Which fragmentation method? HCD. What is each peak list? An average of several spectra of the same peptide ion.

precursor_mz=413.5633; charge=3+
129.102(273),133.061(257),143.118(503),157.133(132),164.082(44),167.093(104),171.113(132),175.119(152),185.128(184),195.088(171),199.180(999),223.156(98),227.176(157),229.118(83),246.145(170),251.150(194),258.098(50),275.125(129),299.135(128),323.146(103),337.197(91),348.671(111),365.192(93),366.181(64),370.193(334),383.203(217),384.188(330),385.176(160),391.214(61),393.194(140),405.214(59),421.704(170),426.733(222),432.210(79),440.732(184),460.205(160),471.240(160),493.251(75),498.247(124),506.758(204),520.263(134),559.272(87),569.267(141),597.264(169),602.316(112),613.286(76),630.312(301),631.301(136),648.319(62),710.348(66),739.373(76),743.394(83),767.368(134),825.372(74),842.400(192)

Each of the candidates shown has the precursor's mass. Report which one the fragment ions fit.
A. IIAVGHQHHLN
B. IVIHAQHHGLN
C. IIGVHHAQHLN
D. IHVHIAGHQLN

The answer is IIAVGHQHHLN, option A. b and y ion matches: 11 for A, 2 for B, 5 for C and 3 for D.

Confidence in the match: very high
Matched peaks: y1 133.061, a2 199.180, b2 227.176, y2-NH3 229.118, y2 246.145, int(GHQ) 323.146, y3-H2O 365.192, y3-NH3 366.181, y3 383.203, y6^2+ 393.194, y7^2+ 421.704, int(GHQH) 460.205, y8^2+ 471.240, y9-NH3^2+ 498.247, y9^2+ 506.758, y4 520.263, y5-NH3 631.301, y5 648.319, y7-NH3 825.372, y7 842.400